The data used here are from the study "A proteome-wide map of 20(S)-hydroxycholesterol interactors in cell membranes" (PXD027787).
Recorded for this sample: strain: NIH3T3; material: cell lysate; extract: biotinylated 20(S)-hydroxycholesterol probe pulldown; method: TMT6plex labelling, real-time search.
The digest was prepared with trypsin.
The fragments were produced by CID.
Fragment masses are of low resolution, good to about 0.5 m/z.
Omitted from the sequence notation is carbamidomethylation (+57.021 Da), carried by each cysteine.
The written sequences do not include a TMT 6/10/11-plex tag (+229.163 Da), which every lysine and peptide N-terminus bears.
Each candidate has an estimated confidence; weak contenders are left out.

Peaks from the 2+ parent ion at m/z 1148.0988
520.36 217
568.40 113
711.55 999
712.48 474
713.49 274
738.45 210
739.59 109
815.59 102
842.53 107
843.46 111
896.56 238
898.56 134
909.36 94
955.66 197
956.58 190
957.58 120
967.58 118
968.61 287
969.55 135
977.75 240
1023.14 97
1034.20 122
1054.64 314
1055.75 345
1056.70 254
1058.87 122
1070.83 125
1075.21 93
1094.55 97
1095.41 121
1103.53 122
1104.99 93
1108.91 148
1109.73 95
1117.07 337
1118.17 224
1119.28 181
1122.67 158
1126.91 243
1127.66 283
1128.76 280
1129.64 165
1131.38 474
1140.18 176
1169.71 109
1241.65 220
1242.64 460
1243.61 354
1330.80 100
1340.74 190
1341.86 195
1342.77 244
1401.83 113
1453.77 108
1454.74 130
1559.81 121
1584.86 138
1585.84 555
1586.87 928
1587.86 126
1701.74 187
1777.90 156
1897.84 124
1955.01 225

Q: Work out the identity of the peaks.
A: 520.36 [y3 +SGK], 738.45 [y5 +SM], 896.56 [y7 +GT], 967.58 [y8 +A], 1127.66 [y9 +C], 1241.65 [y10 +N], 1340.74 [y11 +V], 1453.77 [y12 +L], 1584.86 [y13 +M], 711.55 [b5], 842.53 [b6 +M], 955.66 [b7 +L], 1054.64 [b8 +V], 568.40 [a4], 712.48 [b5+i], 739.59 [y5+i], 1341.86 [y11+i]

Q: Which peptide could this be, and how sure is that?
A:
1. LGPVDMLVNCAGTSMSGK	0.99

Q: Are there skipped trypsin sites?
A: None were missed.

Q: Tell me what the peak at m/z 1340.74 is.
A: The peak at m/z 1340.74 belongs to y11, i.e. the last 11 residues (VNCAGTSMSGK), charge 1+.